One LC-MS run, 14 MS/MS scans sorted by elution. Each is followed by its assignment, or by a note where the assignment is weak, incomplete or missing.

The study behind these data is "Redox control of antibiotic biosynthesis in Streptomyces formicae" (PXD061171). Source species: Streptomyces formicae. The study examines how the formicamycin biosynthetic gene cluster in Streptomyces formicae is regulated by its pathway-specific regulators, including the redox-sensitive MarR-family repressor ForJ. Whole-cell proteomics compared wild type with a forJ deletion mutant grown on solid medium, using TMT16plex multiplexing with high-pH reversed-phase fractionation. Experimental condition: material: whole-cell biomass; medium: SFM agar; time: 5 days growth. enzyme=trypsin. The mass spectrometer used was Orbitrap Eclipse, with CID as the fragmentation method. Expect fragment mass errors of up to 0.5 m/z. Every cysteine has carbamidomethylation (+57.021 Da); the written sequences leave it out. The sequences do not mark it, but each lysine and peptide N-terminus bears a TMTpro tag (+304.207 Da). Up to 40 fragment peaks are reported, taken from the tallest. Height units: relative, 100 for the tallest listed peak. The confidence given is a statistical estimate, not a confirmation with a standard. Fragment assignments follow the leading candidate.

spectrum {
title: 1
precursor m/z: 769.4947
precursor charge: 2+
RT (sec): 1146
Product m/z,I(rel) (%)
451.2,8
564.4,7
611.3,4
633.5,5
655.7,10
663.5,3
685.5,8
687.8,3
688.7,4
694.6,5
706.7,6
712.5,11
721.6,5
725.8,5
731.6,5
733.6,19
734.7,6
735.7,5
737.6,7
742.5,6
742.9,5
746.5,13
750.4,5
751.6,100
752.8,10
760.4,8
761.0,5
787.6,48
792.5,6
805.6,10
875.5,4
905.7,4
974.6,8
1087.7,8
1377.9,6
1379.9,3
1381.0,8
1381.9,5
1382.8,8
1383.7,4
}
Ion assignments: 451.2: y1; 564.4: y2; 663.5: y3; 792.5: y4; 905.7: y5; 633.5: b3; 746.5: b4; 875.5: b5; 974.6: b6; 1087.7: b7; 760.4: precursor-H2O²⁺
Suggested sequence: SQLIEVIK (0.90)
Modified residues: only the fixed ones
From protein: Transcription termination factor Rho (rho, A0A291QGB5)
Position in protein: 65-72
Measured neutral mass: 1536.975 Da
Stretches of unproven order: S1-L3

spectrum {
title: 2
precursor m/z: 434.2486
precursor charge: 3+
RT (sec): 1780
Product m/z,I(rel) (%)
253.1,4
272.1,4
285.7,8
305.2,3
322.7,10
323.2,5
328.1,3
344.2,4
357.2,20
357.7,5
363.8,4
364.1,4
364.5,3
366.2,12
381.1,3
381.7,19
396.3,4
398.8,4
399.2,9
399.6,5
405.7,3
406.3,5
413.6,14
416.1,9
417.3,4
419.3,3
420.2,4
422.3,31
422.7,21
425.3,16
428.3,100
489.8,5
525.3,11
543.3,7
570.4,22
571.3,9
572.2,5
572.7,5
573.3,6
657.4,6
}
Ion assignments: 570.4: y5; 285.7: y5²⁺; 657.4: y6; 406.3: b1; 543.3: b2; 322.7: b3²⁺; 366.2: b4²⁺; 525.3: b2-H2O; 357.2: y3-NH3 or b4-H2O²⁺; 428.3: precursor-H2O³⁺; 571.3: y5+i
Suggested sequence: THTSPVQAR (0.95)
Modified residues: only the fixed ones
From protein: Phenylalanine--tRNA ligase alpha subunit (pheS, A0A291Q3S0)
Position in protein: 194-202
Measured neutral mass: 1299.724 Da
Stretches of unproven order: P5-R9

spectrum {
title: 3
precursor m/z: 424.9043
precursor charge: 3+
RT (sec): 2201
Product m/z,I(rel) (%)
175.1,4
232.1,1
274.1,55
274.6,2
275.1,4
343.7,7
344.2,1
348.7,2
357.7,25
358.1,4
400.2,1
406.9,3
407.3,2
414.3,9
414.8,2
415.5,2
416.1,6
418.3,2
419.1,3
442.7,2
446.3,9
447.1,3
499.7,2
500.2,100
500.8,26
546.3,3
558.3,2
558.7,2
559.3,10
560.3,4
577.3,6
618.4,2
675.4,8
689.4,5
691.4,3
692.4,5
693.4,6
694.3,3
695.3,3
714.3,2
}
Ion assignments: 175.1: y1; 274.1: y2; 446.3: y4; 559.3: y5; 577.3: b4; 714.3: b5; 357.7: b5²⁺; 414.3: b6²⁺; 500.2: b8²⁺; 560.3: y5+i
Suggested sequence: GSAGHIGDVR (0.99)
Modified residues: only the fixed ones
From protein: Amino acid ABC transporter substrate-binding protein (KY5_4971, A0A291QE60)
Position in protein: 417-426
Measured neutral mass: 1271.691 Da
Stretches of unproven order: G1-G4, G7-D8

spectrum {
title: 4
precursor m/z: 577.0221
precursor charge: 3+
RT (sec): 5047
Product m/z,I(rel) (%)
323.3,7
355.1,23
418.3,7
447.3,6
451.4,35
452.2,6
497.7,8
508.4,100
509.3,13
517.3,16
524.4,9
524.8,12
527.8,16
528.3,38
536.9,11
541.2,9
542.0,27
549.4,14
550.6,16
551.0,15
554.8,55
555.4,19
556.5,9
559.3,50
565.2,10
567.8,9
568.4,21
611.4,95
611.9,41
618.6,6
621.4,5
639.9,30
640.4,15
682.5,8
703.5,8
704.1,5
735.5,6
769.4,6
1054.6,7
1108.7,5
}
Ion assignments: 451.4: y1; 508.4: y2; 621.4: y3; 735.5: y5; 418.3: b1; 618.6: b3; 447.3: b6²⁺; 497.7: b7²⁺; 1108.7: b9; 554.8: b9²⁺; 611.4: b10²⁺; 639.9: b11²⁺; 517.3: b8-H2O²⁺; 452.2: y1+i; 509.3: y2+i
Suggested sequence: LTVFGATGGIGK (0.99)
Modified residues: only the fixed ones
From protein: Flavin reductase (KY5_4774c, A0A291QDU5)
Position in protein: 3-14
Measured neutral mass: 1728.044 Da
Stretches of unproven order: T2-V3, F4-A6

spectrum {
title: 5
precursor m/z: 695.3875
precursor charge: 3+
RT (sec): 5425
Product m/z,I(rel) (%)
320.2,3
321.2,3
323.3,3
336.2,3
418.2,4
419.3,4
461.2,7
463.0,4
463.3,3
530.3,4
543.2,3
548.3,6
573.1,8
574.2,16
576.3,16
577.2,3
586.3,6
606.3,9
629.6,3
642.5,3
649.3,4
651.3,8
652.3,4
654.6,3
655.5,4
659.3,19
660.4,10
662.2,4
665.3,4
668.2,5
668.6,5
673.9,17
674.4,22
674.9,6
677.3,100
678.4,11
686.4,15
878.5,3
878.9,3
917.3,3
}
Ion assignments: 586.3: b3; 878.5: b13²⁺
Suggested sequence: APLPGVM[+15.9949]FCLVHLGPR (0.60) / anything else (0.40)
Measured neutral mass: 2083.141 Da

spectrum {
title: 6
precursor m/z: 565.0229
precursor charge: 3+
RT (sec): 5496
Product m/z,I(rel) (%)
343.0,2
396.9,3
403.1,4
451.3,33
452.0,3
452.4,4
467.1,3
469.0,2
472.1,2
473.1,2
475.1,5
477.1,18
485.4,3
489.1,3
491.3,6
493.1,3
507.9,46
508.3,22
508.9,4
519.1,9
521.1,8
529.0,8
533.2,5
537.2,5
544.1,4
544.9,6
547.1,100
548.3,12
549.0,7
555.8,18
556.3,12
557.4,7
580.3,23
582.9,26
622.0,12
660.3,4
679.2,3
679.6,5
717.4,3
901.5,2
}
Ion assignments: 451.3: y1; 580.3: y2; 717.4: b4; 901.5: b6; 507.9: b7²⁺
Suggested sequence: FAPPALLVEK (0.90)
Modified residues: only the fixed ones
From protein: Enoyl-CoA hydratase [isoleucine degradation] (KY5_7098, A0A291QKS7)
Position in protein: 704-713
Measured neutral mass: 1692.047 Da
Stretches of unproven order: F1-P4, A5-L6

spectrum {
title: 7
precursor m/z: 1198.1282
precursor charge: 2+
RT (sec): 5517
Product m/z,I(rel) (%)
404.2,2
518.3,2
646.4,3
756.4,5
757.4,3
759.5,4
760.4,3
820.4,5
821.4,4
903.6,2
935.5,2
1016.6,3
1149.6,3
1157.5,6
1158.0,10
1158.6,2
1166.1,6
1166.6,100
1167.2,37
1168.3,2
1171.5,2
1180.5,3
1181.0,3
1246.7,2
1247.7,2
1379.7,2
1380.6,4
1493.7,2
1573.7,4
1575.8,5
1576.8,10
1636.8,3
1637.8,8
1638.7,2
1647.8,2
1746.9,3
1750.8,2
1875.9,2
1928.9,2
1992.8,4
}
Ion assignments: 820.4: y7; 935.5: y8; 1149.6: y10; 1379.7: y12; 1636.8: y15; 404.2: b1; 518.3: b2; 646.4: b3; 759.5: b4; 903.6: b6; 1016.6: b7; 1246.7: b9; 1575.8: b12; 760.4: b4+i
Suggested sequence: VNQIGSLTETLDAVEM[+15.9949]AQR (0.90)
Modified residues: oxidation on M16
From protein: Enolase (eno, A0A291Q9C5)
Position in protein: 336-354
Measured neutral mass: 2394.242 Da
Stretches of unproven order: G5-S6, T8-E9, T10-L11, A13-R19

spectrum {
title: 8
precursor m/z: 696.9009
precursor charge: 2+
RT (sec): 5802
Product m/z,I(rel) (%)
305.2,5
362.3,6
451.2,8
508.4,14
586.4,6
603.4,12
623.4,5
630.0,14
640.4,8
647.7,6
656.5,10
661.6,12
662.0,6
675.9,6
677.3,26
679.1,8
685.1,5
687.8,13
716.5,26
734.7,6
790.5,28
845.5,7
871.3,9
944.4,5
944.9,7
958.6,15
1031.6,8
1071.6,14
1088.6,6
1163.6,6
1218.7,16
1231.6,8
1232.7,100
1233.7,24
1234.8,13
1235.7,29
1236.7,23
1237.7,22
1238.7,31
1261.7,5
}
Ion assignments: 603.4: y5; 716.5: y6; 845.5: y7; 1031.6: y8; 362.3: b1; 677.3: b3; 790.5: b4; 958.6: b6; 1071.6: b7; 1218.7: b8; 305.2: y2-NH3; 586.4: y5-NH3; 687.8: precursor-H2O²⁺
Suggested sequence: GWELPALFR (0.99)
Modified residues: only the fixed ones
From protein: Uncharacterized protein (KY5_0716, A0A291Q2N8)
Position in protein: 160-168
Measured neutral mass: 1391.787 Da
Stretches of unproven order: P5-A6

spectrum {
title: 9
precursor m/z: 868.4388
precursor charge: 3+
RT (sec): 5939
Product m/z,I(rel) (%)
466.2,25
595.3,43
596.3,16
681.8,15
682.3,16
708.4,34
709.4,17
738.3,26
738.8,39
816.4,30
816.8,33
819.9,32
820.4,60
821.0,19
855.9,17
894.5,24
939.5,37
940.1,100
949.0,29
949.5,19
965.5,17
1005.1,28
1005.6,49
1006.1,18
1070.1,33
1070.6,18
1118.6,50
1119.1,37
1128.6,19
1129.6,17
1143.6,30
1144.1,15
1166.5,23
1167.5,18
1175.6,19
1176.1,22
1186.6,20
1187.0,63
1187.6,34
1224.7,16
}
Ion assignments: 466.2: y4; 595.3: y5; 708.4: y6; 894.5: y8; 965.5: y9; 1128.6: y10; 1166.5: b8; 682.3: b10²⁺; 738.8: b11²⁺; 819.9: b12²⁺; 855.9: b13²⁺; 1005.1: b16²⁺; 1187.0: b19²⁺; 939.5: b15-H2O²⁺; 596.3: y5+i; 709.4: y6+i; 1129.6: y10+i; 1167.5: b8+i
Suggested sequence: SCAEIADDPVLYASVLEFSGR (0.90)
Modified residues: only the fixed ones
From protein: Transcriptional regulator, SARP family (KY5_2827, A0A291Q8N1)
Position in protein: 625-645
Measured neutral mass: 2602.295 Da
Stretches of unproven order: S1-D8, P9-V10, S14-V15, F18-S19, G20-R21

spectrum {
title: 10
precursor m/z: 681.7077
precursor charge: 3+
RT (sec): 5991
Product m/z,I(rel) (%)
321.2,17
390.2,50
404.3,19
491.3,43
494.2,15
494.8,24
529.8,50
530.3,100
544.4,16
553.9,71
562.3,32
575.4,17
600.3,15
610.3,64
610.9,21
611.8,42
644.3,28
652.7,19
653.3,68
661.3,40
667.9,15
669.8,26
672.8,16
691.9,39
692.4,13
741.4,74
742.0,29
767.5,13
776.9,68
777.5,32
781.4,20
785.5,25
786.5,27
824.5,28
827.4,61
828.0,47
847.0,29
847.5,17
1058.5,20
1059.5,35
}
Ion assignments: 390.2: y4; 491.3: y5; 562.3: y6; 661.3: y7; 824.5: y8; 781.4: b4; 610.3: b8²⁺; 691.9: b9²⁺; 741.4: b10²⁺; 776.9: b11²⁺; 827.4: b12²⁺; 544.4: y6-H2O; 644.3: y7-NH3; 847.0: b13-H2O²⁺
Suggested sequence: LESFPEVLYVATGGTR (0.90)
Modified residues: only the fixed ones
From protein: Adenosylcobinamide kinase (KY5_2157, A0A291Q6Q4)
Position in protein: 247-262
Measured neutral mass: 2042.101 Da
Stretches of unproven order: L1-F4, P5-L8, G13-R16

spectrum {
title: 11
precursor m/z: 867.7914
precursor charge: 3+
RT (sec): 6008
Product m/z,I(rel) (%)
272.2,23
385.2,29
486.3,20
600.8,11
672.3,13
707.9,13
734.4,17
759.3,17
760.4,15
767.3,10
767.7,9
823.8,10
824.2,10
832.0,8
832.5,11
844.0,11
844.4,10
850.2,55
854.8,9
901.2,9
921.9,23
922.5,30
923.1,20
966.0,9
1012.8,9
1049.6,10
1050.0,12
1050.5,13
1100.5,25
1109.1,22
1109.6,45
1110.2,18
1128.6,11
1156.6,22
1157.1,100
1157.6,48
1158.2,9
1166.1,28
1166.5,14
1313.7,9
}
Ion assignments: 272.2: y2; 385.2: y3; 486.3: y4; 672.3: y5; 759.3: y6; 1128.6: b8; 844.0: b14²⁺; 922.5: b16²⁺; 1109.1: b19²⁺; 1166.1: b20²⁺; 1049.6: b18-H2O²⁺; 1157.1: b20-H2O²⁺
Suggested sequence: FNTSFAGVALTADSGVSWTLPR (0.90)
Modified residues: only the fixed ones
From protein: Enoyl-CoA hydratase (KY5_5250c, A0A291QFD4)
Position in protein: 136-157
Measured neutral mass: 2600.352 Da
Stretches of unproven order: F1-V8, A9-S14, G15-V16, P21-R22

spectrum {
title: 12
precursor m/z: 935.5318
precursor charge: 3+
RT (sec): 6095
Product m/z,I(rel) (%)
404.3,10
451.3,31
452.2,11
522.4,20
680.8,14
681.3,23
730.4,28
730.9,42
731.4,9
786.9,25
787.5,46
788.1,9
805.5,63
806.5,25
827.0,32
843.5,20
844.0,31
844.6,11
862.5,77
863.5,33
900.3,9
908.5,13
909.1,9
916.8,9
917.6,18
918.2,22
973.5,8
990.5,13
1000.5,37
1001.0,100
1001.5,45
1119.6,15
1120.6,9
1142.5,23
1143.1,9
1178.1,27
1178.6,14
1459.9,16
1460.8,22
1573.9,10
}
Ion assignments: 451.3: y1; 522.4: y2; 805.5: y5; 862.5: y6; 990.5: y7; 1119.6: y8; 404.3: b1; 681.3: b10²⁺; 1459.9: b11; 730.4: b11²⁺; 786.9: b12²⁺; 843.5: b13²⁺; 908.5: b14²⁺; 1001.0: b16²⁺; 1178.1: b20²⁺; 973.5: y7-NH3; 1142.5: b19²⁺ or b8; 452.2: y1+i; 806.5: y5+i; 863.5: y6+i; 1120.6: y8+i
Suggested sequence: VPVLNEEGFAVLLEQGPDAAK (0.90)
Modified residues: only the fixed ones
From protein: DNA ligase (ligA, A0A291QFV7)
Position in protein: 699-719
Measured neutral mass: 2803.574 Da
Stretches of unproven order: P2-A10, P17-A19

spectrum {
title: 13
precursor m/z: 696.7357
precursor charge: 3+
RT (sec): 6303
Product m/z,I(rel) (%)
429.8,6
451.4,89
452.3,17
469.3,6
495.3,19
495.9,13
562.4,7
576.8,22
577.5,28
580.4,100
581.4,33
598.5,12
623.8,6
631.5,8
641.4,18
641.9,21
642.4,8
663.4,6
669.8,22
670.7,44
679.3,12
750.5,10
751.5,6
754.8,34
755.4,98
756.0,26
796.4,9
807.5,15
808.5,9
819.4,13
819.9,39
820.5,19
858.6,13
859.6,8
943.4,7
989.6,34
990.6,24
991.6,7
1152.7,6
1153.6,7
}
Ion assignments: 451.4: y1; 580.4: y2; 750.5: y4; 807.5: y5; 858.6: b5; 429.8: b5²⁺; 989.6: b6; 495.3: b6²⁺; 1152.7: b7; 576.8: b7²⁺; 641.4: b8²⁺; 669.8: b9²⁺; 755.4: b11²⁺; 819.9: b12²⁺; 562.4: y2-H2O; 663.4: y9-H2O²⁺; 452.3: y1+i; 581.4: y2+i; 751.5: y4+i; 808.5: y5+i; 859.6: b5+i; 990.6: b6+i
Suggested sequence: LIVDLMYEGGLEK (0.99)
Modified residues: only the fixed ones
From protein: Ketol-acid reductoisomerase (NADP(+)) (ilvC, A0ABY3WLM2)
Position in protein: 234-246
Measured neutral mass: 2087.185 Da
Stretches of unproven order: L1-L5, G10-L11

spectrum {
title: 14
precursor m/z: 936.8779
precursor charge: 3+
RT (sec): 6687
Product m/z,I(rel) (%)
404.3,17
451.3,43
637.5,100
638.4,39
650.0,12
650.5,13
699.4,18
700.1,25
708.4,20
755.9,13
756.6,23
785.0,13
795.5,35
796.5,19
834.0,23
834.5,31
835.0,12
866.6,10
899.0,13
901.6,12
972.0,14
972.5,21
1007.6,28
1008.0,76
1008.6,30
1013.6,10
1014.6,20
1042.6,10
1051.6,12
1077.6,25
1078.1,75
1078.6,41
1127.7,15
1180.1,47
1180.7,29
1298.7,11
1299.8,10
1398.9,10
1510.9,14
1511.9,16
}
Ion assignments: 451.3: y1; 637.5: y2; 708.4: y3; 795.5: y4; 866.6: y5; 1013.6: y6; 404.3: b1; 901.6: b6; 1014.6: b7; 1127.7: b8; 834.5: b15²⁺; 899.0: b16²⁺; 972.5: b17²⁺; 1008.0: b18²⁺; 1051.6: b19²⁺; 1180.1: b21²⁺; 1077.6: b20-H2O²⁺; 650.0: b11²⁺ or y9²⁺; 699.4: b4-H2O or b12²⁺; 755.9: y11²⁺ or b13²⁺; 1042.6: b19-H2O²⁺ or b19-NH3²⁺; 1298.7: y9 or b11; 1510.9: y11 or b13; 638.4: y2+i; 796.5: y4+i
Suggested sequence: VPESAIILGGGVIGVEFASAWK (0.99)
Modified residues: only the fixed ones
From protein: Dihydrolipoyl dehydrogenase (KY5_2165, A0A291Q6R6)
Position in protein: 171-192
Measured neutral mass: 2807.612 Da
Stretches of unproven order: P2-I6, G9-V15